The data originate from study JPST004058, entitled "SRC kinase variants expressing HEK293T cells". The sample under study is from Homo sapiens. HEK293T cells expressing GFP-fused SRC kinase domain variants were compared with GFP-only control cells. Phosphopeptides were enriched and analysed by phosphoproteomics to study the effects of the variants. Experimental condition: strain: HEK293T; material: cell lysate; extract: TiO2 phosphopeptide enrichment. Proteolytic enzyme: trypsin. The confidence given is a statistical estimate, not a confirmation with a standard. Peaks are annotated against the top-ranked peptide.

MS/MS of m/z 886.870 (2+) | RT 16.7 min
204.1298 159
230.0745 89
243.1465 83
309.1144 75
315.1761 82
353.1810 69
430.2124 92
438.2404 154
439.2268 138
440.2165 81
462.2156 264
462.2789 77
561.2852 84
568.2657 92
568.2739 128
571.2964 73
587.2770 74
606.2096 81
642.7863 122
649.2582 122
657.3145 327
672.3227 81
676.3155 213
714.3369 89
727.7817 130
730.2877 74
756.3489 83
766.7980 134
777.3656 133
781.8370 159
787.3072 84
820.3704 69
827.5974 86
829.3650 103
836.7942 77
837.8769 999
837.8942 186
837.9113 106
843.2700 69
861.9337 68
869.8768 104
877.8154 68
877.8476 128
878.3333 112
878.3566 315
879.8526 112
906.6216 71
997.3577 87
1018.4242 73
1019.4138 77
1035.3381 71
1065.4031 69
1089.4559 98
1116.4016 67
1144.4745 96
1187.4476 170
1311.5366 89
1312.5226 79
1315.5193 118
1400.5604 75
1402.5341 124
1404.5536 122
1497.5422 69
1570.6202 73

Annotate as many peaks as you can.
ion	m/z
parent-H3PO4 2+	837.88
b6	657.31
parent-NH3 2+	878.36
y4	462.22
y6	676.32
y11	1187.45
y7	777.37
parent-H2O 2+	877.85
b5-H2O	568.27
y13	1402.53
y12-H2O 2+	649.26
y12	1315.52
y11-H3PO4	1089.46
b7	714.34
y5	561.29
b4-H2O	440.22
y10-H3PO4	1018.42
b3-H2O	353.18
y10	1116.40

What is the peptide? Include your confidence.
LQESQAGS(+79.97)DTDVEEGK (confidence 0.98)